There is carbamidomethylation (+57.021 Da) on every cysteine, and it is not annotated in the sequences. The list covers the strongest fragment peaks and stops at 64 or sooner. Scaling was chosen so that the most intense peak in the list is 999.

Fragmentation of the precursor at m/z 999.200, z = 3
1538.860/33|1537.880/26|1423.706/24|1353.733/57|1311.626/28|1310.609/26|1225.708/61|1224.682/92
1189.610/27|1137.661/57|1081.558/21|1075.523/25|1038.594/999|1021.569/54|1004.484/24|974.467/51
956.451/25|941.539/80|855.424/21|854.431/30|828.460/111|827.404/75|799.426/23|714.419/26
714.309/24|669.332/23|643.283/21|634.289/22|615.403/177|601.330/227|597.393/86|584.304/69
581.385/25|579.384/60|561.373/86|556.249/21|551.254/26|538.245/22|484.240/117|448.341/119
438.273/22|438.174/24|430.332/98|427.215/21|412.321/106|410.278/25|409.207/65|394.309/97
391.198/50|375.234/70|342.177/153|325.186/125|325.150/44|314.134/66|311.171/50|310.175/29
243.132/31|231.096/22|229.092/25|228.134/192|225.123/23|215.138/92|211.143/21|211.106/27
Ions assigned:
375.234  y3 +SLR
601.330  y5 +PE
714.419  y6 +L
828.460  y7 +N
941.539  y8 +L
1038.594  y9 +P
1137.661  y10 +V
1224.682  y11 +S
1353.733  y12 +E
228.134  b2 +LN
342.177  b3 +N
584.304  y5-NH3
1021.569  y9-NH3
1081.558  y19-H2O++
211.106  b2-NH3
325.150  b3-NH3
799.426  b7-NH3
211.143  internal PL
215.138  internal LT
225.123  internal LE-H2O
229.092  internal NN
243.132  internal LE
314.134  internal PES
325.186  internal PLN
427.215  internal LPES
438.174  internal DHNA
438.273  internal PLNL
Proposed peptide: LNNLTFLYLDHNALESVPLNLPESLR, 0.90
Theoretical neutral mass: 2994.5815 Da
From protein: Mimecan (OGN, P20774)
Organism: Homo sapiens
Stretches of unproven order: L1-N2, L4-L14, P22-E23, S24-R26

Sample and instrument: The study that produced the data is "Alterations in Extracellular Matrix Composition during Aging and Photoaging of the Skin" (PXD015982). Sample origin: Homo sapiens. Recorded for this sample: material: skin, forearm (sun-exposed). Peptides were generated by digestion with trypsin. For these measurements the instrument was LTQ Orbitrap Velos.